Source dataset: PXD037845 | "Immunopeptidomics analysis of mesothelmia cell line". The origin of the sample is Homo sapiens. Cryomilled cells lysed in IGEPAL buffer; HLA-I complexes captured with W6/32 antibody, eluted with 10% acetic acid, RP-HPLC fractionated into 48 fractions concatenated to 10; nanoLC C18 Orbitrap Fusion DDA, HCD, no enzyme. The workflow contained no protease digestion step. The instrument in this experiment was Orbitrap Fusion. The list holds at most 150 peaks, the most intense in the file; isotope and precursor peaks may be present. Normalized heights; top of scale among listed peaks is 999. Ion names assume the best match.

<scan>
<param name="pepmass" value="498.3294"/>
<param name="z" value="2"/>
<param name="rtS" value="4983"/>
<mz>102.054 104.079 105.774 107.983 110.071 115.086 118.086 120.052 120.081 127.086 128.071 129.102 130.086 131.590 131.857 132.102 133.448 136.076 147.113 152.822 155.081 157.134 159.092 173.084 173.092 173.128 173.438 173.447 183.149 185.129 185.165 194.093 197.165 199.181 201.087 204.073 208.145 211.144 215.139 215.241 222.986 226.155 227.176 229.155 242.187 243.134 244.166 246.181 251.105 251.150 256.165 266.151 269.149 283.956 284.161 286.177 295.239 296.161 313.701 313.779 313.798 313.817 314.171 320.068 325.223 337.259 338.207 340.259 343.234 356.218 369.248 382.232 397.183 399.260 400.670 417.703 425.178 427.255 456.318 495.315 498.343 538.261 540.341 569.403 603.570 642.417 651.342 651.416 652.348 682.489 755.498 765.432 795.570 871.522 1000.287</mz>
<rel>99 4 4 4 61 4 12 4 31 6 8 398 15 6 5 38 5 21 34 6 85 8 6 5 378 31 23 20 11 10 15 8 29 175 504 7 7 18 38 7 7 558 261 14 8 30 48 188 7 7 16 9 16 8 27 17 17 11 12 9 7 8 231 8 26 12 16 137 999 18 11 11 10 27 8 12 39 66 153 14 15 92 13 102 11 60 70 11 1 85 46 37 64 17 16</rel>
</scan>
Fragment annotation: 343.234 = y3; 226.155 = int(PK); 201.087 = b2; 173.092 = a2; 227.176 = int(LL); 314.171 = b3; 246.181 = y2; 199.181 = int(LL-CO); 456.318 = y4; 340.259 = int(LLL); 569.403 = y5; 102.054 = imm. E; 682.489 = y6; 427.255 = b4; 795.570 = y7; 215.139 = int(EL-CO); 243.134 = int(EL); 399.260 = a4; 325.223 = y3-H2O; 211.144 = int(IP); 356.218 = int(ELL); 286.177 = a3; 338.207 = int(ELL-H2O); 229.155 = y2-NH3; 540.341 = b5; 118.086 = y1; 296.161 = b3-H2O; 183.149 = int(IP-CO)
Interpretation: AELLLIPKV (confidence 99%)
PTMs: none | Chemical formula: C48H86N10O12 | Precursor error: +1.6 ppm | Backbone bonds with an ion: 7 of 8 | From protein: Probable E3 ubiquitin-protein ligase HERC1 (HERC1, Q15751) | Residues: 2529-2537 | Neutral mass: 994.644 Da | Residues whose order the peaks leave open: A1-E2